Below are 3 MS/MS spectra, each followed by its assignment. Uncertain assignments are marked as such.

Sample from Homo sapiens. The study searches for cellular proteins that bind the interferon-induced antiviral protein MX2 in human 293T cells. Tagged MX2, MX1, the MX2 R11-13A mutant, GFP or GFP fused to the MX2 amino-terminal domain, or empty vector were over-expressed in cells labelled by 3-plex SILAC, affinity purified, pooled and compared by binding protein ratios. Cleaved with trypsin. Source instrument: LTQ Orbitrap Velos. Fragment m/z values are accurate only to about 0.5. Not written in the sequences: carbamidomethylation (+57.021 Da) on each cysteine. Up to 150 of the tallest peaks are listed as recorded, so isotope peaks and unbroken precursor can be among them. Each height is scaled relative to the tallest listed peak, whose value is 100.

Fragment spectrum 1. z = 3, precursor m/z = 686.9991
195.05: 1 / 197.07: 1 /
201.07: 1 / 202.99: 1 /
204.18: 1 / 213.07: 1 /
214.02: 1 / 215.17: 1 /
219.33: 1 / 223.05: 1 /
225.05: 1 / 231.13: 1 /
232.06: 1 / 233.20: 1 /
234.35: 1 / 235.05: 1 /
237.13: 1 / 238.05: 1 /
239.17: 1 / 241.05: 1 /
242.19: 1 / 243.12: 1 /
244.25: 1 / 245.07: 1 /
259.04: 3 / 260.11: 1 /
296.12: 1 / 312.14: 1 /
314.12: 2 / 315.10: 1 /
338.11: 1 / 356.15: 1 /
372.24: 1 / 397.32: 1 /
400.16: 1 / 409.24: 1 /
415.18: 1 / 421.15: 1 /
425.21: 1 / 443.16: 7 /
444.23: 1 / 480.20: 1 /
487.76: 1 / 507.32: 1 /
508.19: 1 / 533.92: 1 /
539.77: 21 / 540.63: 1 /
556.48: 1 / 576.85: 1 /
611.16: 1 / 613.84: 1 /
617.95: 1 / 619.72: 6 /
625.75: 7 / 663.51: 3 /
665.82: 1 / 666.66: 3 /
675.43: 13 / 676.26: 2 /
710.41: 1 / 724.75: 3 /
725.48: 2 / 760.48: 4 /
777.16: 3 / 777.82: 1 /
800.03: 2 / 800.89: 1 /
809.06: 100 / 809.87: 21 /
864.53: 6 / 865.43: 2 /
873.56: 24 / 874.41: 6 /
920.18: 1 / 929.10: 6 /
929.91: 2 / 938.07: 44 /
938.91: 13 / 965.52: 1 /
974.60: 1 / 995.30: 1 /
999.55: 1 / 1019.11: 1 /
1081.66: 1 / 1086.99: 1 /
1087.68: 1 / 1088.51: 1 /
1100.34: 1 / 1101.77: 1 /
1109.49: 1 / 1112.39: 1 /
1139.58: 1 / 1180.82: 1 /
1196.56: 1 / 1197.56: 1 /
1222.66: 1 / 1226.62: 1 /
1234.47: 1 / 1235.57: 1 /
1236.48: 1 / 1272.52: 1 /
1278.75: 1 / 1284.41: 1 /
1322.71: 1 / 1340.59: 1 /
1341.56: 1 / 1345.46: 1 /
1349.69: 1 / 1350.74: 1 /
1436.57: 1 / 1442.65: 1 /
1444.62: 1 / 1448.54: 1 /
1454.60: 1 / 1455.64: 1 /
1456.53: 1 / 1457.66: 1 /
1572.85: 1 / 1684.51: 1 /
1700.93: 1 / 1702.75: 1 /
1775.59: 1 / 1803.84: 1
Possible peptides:
* ALEEPAVDM[Oxidation]LHTVTDM[Oxidation]VR [probable, 85%]
* something unlisted [unlikely, 15%]
Modifications: oxidation on M9 and oxidation on M16 | Formula: C86H143N23O31S2 | Mass error: -0.3 ppm | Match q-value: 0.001 | Protein's organism: Homo sapiens | Order not fixed by the main ion series: D8-R18
Interpreted peaks: 314.12 (b3+), 443.16 (b4+), 444.23 (b4+ isotope), 539.77 (y14+++), 619.72 (y16-H2O+++), 625.75 (y16+++), 663.51 (y17+++), 675.43 (y11++), 724.75 (y12++), 760.48 (y13++), 800.03 (y14-H2O++), 809.06 (y14++), 864.53 (y15-H2O++), 873.56 (y15++), 929.10 (y16-H2O++), 938.07 (y16++)

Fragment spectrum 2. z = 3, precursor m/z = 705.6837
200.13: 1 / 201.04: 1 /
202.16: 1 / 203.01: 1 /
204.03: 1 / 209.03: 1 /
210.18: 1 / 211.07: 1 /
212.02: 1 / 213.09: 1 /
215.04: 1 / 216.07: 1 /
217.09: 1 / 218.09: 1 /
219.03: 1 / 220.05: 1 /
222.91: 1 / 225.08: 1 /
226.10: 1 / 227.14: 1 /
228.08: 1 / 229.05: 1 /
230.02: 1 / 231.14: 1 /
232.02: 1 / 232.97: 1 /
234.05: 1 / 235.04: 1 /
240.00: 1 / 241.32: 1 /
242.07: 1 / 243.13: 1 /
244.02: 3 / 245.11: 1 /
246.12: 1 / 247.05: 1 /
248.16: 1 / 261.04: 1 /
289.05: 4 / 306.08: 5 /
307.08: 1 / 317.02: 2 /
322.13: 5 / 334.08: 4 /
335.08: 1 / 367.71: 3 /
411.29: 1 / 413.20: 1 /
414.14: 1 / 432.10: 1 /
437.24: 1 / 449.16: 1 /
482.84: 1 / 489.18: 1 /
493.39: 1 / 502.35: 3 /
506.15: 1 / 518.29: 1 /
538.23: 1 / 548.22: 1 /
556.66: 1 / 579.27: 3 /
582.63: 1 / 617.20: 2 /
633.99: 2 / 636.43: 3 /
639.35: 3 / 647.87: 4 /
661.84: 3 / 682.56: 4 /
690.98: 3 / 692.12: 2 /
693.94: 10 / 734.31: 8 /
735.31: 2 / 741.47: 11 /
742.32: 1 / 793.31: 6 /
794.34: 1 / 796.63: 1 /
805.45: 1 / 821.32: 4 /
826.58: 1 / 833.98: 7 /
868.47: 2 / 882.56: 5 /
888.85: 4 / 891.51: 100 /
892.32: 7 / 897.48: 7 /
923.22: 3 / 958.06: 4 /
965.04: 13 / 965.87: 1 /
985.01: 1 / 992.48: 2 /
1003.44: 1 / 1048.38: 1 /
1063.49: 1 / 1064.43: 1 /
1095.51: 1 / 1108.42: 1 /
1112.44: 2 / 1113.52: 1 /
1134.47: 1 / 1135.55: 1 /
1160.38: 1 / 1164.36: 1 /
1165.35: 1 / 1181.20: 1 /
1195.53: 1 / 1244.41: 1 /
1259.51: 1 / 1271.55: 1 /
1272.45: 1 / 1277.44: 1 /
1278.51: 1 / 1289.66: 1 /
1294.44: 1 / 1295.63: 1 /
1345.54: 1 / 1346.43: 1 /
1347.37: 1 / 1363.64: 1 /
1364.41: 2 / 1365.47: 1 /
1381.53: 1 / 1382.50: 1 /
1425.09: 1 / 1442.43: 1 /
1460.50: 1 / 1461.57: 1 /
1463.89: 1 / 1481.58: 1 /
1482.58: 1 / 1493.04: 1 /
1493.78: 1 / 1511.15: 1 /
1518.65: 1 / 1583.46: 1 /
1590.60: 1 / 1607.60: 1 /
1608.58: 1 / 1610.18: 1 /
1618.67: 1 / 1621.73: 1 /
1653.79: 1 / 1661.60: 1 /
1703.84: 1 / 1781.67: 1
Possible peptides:
* WFNGQPIHAELSPVTDFR selected as M+1 [probable, 85%]
* something unlisted [unlikely, 15%]
Modifications: none | Formula: C98H140N26O27 | Order not fixed by the main ion series: W1-F2, G4-Q5, P6-I7, H8-L11, P13-D16, F17-R18
Interpreted peaks: 306.08 (a2+), 322.13 (y2+), 334.08 (b2+), 367.71 (y6++), 636.43 (y11++), 690.98 (b12++), 734.31 (y6+), 735.31 (y6+ isotope), 741.47 (y13++), 821.32 (y7+), 833.98 (y15++)

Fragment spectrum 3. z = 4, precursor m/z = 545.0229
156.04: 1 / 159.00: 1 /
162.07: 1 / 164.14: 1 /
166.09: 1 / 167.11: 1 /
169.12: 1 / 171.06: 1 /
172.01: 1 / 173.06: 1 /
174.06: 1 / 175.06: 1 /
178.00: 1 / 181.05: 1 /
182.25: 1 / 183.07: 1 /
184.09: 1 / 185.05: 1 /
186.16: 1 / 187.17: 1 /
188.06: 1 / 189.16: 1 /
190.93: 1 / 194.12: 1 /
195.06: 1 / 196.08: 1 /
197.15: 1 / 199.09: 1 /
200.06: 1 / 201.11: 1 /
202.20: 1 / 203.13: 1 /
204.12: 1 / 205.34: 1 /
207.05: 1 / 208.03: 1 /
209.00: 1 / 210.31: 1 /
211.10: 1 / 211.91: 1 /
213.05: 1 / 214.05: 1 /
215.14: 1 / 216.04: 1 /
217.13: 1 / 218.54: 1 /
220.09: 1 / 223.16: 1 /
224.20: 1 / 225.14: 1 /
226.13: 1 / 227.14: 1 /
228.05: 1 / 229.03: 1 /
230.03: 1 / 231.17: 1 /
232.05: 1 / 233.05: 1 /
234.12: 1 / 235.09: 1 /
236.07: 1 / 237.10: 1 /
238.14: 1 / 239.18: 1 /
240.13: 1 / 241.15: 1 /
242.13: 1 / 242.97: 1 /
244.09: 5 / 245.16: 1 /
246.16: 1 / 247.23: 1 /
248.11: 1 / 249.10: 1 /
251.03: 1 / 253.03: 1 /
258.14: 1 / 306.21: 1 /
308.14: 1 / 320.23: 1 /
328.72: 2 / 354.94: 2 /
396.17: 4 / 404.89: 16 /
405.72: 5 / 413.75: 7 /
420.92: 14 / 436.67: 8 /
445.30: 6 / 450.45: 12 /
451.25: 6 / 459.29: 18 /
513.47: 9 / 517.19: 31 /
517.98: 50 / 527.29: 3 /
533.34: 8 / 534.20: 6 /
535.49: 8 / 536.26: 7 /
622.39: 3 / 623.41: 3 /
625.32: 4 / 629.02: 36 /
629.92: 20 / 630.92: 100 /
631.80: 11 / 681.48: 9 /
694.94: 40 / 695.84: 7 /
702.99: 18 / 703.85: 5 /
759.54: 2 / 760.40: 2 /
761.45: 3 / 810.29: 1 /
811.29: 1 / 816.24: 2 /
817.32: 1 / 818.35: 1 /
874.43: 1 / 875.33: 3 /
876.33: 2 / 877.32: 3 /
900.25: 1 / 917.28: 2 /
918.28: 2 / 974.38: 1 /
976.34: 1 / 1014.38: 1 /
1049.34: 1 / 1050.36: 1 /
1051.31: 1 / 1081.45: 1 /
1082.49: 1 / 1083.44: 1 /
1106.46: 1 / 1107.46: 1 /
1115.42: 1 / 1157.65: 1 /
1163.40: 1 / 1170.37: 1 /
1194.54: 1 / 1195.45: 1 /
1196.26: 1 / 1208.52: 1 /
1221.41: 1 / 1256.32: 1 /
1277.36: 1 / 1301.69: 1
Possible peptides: none found